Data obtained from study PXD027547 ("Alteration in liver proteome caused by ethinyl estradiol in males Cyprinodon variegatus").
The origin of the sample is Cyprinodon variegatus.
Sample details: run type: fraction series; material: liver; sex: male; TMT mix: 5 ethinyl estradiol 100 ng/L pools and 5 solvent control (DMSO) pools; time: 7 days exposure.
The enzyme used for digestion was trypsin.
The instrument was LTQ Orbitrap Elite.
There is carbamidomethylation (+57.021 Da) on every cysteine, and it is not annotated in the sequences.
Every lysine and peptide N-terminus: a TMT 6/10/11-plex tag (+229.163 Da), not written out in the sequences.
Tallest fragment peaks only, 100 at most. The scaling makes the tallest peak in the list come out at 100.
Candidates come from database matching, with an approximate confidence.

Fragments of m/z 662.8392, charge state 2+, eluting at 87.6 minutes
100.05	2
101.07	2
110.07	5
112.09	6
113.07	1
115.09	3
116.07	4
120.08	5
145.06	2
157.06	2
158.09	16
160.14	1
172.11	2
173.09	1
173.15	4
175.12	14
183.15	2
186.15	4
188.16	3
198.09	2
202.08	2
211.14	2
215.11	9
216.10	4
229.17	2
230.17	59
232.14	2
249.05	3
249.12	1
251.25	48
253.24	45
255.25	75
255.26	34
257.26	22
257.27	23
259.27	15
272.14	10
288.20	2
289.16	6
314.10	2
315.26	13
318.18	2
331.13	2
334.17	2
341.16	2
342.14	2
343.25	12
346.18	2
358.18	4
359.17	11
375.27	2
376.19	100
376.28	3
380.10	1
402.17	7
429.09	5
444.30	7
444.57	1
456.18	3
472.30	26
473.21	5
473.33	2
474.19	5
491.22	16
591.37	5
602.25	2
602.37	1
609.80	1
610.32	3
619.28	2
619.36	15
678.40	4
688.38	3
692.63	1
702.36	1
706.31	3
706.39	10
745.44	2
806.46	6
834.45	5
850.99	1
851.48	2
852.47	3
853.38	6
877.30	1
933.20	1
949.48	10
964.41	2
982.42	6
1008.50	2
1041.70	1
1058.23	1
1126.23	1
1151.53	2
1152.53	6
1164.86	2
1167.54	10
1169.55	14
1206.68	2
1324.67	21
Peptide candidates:
1) LEFSQN(+0.98)SGGR | 99%
Modified residues: deamidation on N6
Formula: C53[13C]4H90N15[15N]O20
Bonds covered: 9 of 9
Neutral mass: 1323.664 Da
Residues whose order the peaks leave open: none
Annotated peaks:
mz,ion
101.07,imm(Q)
112.09,imm(R-NH3)
120.08,imm(F)
158.09,y1-NH3
175.12,y1
202.08,internal-SGG
215.11,y2-NH3
230.17,whole tag
232.14,y2
272.14,y3-NH3
289.16,y3
315.26,a1
331.13,internal-SQN(+0.98)
343.25,b1
358.18,y4-H2O
359.17,y4-NH3
376.19,y4
444.30,a2
472.30,b2
473.21,y5-H2O
474.19,y5-NH3
491.22,y5
591.37,a3
602.25,y6-NH3
619.28,y6
619.36,b3
678.40,a4
688.38,b4-H2O
706.31,y7
706.39,b4
806.46,a5
834.45,b5
853.38,y8
949.48,b6
964.41,y9-H2O
982.42,y9
1324.67,prec